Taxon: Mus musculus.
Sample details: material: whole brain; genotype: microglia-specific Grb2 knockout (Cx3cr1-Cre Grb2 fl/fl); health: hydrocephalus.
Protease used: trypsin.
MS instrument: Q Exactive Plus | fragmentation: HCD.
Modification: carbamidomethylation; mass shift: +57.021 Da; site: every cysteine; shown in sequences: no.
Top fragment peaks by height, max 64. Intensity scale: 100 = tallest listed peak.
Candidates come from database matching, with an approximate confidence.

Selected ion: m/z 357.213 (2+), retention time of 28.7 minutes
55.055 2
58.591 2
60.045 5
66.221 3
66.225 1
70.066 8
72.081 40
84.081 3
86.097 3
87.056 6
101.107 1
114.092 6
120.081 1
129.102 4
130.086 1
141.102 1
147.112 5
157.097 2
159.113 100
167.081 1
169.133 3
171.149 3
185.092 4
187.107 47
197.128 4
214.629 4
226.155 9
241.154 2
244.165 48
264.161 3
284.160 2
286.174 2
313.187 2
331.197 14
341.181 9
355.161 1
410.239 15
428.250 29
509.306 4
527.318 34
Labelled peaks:
m/z 147.112: y1
m/z 527.318: y5
m/z 264.161: y5²⁺
m/z 187.107: b2
m/z 284.160: b3
m/z 129.102: y1-H2O
m/z 130.086: y1-NH3
m/z 509.306: y5-H2O
m/z 60.045: a1
m/z 159.113: a2
m/z 157.097: internal-PS-CO
m/z 167.081: internal-PS-H2O
m/z 169.133: internal-VP-CO
m/z 185.092: internal-PS
m/z 197.128: internal-VP
m/z 70.066: imm(P)
m/z 72.081: imm(V)
m/z 84.081: imm(K-NH3)
m/z 101.107: imm(K)
Likeliest peptide: SVPSPVK (25%); TLAPSPK (25%); SVPSVPK (15%)